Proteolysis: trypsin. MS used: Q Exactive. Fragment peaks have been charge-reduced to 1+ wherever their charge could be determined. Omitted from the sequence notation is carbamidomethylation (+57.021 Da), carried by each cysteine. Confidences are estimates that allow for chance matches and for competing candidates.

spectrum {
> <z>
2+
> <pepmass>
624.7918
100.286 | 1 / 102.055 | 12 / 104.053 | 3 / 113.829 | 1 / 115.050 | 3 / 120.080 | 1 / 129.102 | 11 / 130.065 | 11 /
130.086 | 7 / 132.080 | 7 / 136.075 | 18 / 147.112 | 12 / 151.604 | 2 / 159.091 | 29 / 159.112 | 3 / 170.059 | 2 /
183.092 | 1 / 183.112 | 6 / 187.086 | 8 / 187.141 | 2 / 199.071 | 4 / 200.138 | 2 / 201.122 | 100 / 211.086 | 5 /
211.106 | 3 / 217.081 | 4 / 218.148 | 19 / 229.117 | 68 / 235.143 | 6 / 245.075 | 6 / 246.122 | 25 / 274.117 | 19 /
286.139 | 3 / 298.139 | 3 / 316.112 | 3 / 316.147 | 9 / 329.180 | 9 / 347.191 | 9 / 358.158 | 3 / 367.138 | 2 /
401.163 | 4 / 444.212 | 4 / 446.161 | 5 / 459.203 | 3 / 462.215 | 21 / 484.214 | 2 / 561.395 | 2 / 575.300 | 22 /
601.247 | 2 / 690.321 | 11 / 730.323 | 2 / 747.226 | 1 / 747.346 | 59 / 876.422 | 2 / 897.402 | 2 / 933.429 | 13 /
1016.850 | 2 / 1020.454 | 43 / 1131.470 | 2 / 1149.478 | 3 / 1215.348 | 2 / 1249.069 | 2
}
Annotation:
201.122 a(2)
229.117 b(2)
747.346 y(7)
1020.454 y(9)
159.091 W immonium
246.122 internal SW-28
575.300 y(5)
462.215 y(4)
274.117 internal SW
218.148 y(2)
933.429 y(8)
102.055 E immonium
147.112 y(1)
129.102 y(1)-18
690.321 y(6)
316.147 b(3)
329.180 y(3)-18
347.191 y(3)
130.086 y(1)-17
245.075 internal DE
446.161 internal SWGD
217.081 internal ES
444.212 y(4)-18
401.163 internal GDID
199.071 internal ES-18
298.139 b(3)-18
211.106 b(2)-18
316.112 internal DEA
358.158 internal IDE
286.139 internal GDI
200.138 y(2)-18
730.323 y(7)-17
484.214 b(4)-18
Shortlist:
- VESWGDIDEAK 99%
Mods: none
Calculated mass: 1247.5670 Da
Matched intensity: 84%
Precursor neutral mass: 1247.569 Da
Order not shown by the fragments: V1-E2